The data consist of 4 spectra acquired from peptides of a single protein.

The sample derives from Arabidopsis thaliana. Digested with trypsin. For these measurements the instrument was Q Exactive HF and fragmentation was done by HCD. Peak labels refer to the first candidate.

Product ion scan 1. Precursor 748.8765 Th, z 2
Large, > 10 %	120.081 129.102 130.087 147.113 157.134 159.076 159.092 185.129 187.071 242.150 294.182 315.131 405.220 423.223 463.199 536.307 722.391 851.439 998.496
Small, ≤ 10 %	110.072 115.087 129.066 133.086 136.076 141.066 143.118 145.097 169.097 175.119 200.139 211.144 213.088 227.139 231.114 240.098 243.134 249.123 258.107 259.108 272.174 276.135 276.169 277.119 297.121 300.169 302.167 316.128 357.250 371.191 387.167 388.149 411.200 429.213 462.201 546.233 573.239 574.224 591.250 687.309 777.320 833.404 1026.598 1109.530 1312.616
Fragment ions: {"120.081": "F immonium", "129.102": "y1-H2O+", "130.087": "y1-NH3+", "147.113": "y1+", "157.134": "a2+", "159.076": "internal GE-CO", "159.092": "W immonium", "185.129": "b2+", "187.071": "internal GE", "240.098": "internal EQ-H2O", "242.150": "b3+", "243.134": "internal IE", "249.123": "internal FE-CO", "258.107": "internal EQ", "259.108": "internal FE-H2O", "272.174": "internal WI-CO", "276.135": "internal QF", "276.169": "y2-H2O+", "277.119": "internal FE", "294.182": "y2+", "297.121": "internal GEQ-H2O", "300.169": "internal WI", "315.131": "internal GEQ", "316.128": "internal EW", "371.191": "b4+", "405.220": "y3-H2O+", "411.200": "internal EWI-H2O", "423.223": "y3+", "429.213": "internal EWI", "462.201": "internal GEQF", "463.199": "internal FEW", "536.307": "y4+", "722.391": "y5+", "833.404": "y6-H2O+", "851.439": "y6+", "998.496": "y7+", "1109.530": "y8-NH3+", "1312.616": "y10+"}
Match: AIGEQFEWIEFK
How sure: 0.99

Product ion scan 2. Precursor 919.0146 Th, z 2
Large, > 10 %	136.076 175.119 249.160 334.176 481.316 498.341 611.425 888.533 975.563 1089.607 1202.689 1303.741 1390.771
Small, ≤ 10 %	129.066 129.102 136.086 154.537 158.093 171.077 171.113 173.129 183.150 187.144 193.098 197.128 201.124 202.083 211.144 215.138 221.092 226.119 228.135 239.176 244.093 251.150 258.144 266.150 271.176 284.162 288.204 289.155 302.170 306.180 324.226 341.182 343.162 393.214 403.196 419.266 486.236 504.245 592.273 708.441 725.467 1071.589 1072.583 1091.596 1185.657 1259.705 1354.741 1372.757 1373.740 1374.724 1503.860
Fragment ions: {"136.076": "Y immonium", "158.093": "y1-NH3+", "171.113": "b2+", "173.129": "internal IS-CO", "175.119": "y1+", "183.150": "internal LP-CO", "187.144": "internal TL-CO", "193.098": "internal GY-CO", "197.128": "internal TL-H2O", "201.124": "internal IS", "202.083": "internal NS", "211.144": "internal LP", "215.138": "internal TL", "221.092": "internal GY", "228.135": "internal LN", "271.176": "y2-NH3+", "284.162": "internal IST-H2O", "288.204": "y2+", "302.170": "internal IST", "306.180": "a3+", "324.226": "internal LPI", "334.176": "b3+", "481.316": "y4-NH3+", "498.341": "y4+", "611.425": "y5+", "708.441": "y6-NH3+", "725.467": "y6+", "888.533": "y7+", "975.563": "y8+", "1071.589": "y9-H2O+", "1072.583": "y9-NH3+", "1089.607": "y9+", "1185.657": "y10-NH3+", "1202.689": "y10+", "1303.741": "y11+", "1372.757": "y12-H2O+", "1373.740": "y12-NH3+", "1390.771": "y12+", "1503.860": "y13+"}
Match: LGYISTLNSYNLPILR
How sure: 0.99

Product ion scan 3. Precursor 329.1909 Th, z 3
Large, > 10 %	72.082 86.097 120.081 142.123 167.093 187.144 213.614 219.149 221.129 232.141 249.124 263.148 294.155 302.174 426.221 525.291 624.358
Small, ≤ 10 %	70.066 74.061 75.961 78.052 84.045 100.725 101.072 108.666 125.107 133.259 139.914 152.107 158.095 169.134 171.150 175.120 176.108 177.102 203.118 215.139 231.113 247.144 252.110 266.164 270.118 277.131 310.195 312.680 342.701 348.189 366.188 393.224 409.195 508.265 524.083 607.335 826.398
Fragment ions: {"72.082": "V immonium", "74.061": "T immonium", "86.097": "L/I immonium", "120.081": "F immonium", "158.095": "y1-NH3+", "175.120": "y1+", "187.144": "a2+", "213.614": "y3++", "215.139": "b2+", "219.149": "internal FV-CO", "221.129": "internal TF-CO", "231.113": "internal TF-H2O", "232.141": "y2+", "247.144": "internal FV", "249.124": "internal TF", "252.110": "internal H[+57.0215]G", "263.148": "y4++", "266.164": "internal VH[+57.0215]-CO", "294.155": "internal VH[+57.0215]", "312.680": "y5++", "348.189": "internal TFV", "393.224": "internal VVH[+57.0215]", "409.195": "y3-NH3+", "426.221": "y3+", "508.265": "y4-NH3+", "525.291": "y4+", "607.335": "y5-NH3+", "624.358": "y5+"}
Match: LTFVVH[+57.0215]GR
How sure: 0.90

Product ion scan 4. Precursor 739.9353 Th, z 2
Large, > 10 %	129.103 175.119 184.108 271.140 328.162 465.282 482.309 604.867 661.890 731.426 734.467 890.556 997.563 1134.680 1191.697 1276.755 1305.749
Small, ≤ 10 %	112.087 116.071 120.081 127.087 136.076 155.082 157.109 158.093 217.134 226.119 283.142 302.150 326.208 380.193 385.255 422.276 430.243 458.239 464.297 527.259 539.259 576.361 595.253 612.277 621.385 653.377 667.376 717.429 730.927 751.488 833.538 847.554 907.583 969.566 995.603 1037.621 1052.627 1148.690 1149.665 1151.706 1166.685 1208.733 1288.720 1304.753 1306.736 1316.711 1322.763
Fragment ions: {"112.087": "R-NH3 immonium", "120.081": "F immonium", "127.087": "internal GP-CO", "129.103": "a1+", "155.082": "internal GP", "157.109": "y1-H2O+", "158.093": "y1-NH3+", "175.119": "y1+", "271.140": "b2+", "302.150": "internal GPF", "328.162": "b3+", "385.255": "y3+", "464.297": "y4-H2O+", "465.282": "y4-NH3+", "482.309": "y4+", "576.361": "y10++", "604.867": "y11++", "612.277": "b6-NH3+", "621.385": "y5-NH3+", "653.377": "y12-NH3++", "661.890": "y12++", "730.927": "precursor-H2O++", "731.426": "precursor-NH3++", "734.467": "y6-NH3+", "751.488": "y6+", "833.538": "y7-NH3+", "890.556": "y8-NH3+", "907.583": "y8+", "969.566": "a9+", "997.563": "b9+", "1037.621": "y9-NH3+", "1134.680": "y10-NH3+", "1151.706": "y10+", "1191.697": "y11-NH3+", "1208.733": "y11+", "1276.755": "a12+", "1304.753": "b12+", "1305.749": "y12-NH3+", "1322.763": "y12+"}
Match: [+57.0215]-VNGPFGVIRPPLR
How sure: 0.85
Not ruled out: anything else, probability 0.15

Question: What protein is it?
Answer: 12S seed storage protein CRB (CRB, P15456).

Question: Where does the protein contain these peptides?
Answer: LTFVVHGR (89-96), VNGPFGVIRPPLR (244-256), LGYISTLNSYNLPILR (297-312), AIGEQFEWIEFK (383-394).

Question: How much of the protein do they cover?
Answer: Of the 455 residues in the protein, the peptides cover 49, or 11%.